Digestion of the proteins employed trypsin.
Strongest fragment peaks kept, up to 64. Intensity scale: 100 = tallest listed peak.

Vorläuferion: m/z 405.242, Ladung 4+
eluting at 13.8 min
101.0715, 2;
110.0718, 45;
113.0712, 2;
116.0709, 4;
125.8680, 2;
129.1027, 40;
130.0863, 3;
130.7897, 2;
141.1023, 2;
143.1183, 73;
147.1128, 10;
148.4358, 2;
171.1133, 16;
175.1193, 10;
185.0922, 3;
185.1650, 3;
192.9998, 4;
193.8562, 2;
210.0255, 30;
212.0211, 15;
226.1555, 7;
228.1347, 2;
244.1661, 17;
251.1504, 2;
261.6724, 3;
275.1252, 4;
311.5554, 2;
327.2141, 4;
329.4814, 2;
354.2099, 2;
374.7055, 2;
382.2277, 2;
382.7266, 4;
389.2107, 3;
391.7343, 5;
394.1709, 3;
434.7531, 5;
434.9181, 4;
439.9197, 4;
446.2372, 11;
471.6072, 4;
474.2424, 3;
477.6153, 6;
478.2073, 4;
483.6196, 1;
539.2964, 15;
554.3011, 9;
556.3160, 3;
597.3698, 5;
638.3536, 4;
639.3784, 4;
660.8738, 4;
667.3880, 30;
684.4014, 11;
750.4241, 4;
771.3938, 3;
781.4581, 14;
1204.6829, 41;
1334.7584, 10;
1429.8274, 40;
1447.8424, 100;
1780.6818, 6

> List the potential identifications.
AVIGRPDKPSGPAKPK (confidence 99%)

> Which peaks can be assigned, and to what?
y1 = 147.1128, y2 = 244.1661, y4+++ = 148.4358, y6 = 597.3698, y7 = 684.4014, y8 = 781.4581, y12++ = 639.3784, y13 = 1334.7584, y14 = 1447.8424, b2 = 171.1133, y1-H2O = 129.1027, y1-NH3 = 130.0863, y2-H2O = 226.1555, y8-H2O++ = 382.2277, y14-H2O = 1429.8274, a2 = 143.1183, int PS = 185.0922, int IGR = 327.2141

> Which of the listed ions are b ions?
b2.

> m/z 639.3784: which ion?
For m/z 639.3784, the assignment is y12++: the last 12 residues (RPDKPSGPAKPK), charge 2+.

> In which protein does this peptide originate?
Ras family GTPase (ACA1_091390, L8GIH3), residues 175 to 190.

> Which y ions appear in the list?
y1, y2, y4, y6, y7, y8, y12, y13 and y14.